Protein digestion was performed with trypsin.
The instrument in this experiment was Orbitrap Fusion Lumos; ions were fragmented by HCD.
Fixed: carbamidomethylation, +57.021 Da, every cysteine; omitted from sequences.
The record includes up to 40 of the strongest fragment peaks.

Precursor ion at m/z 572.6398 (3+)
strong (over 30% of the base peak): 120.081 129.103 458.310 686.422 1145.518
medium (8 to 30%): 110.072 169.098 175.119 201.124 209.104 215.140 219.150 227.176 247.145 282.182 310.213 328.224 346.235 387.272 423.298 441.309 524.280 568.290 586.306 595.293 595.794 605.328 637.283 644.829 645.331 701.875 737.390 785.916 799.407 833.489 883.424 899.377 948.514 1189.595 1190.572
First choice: FVKETYDFDIAVLR
Confidence: 99%
Modified residues: none; Molecular formula: C81H122N18O23; Precursor mass error: +2.6 ppm; Intensity explained: 48%; Bonds covered: 9 of 13; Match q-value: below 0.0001; Observed mass: 1714.898 Da; Order taken from the database: F1-V2, K3-T5, V12-L13
Annotation: y4 (458.310), y6 (686.422), immonium F (120.081), b9 (1145.518), y3 (387.272), b7 (883.424), a2 (219.150), b5 (605.328), y1 (175.119), y7 (833.489), y8 (948.514), b2 (247.145)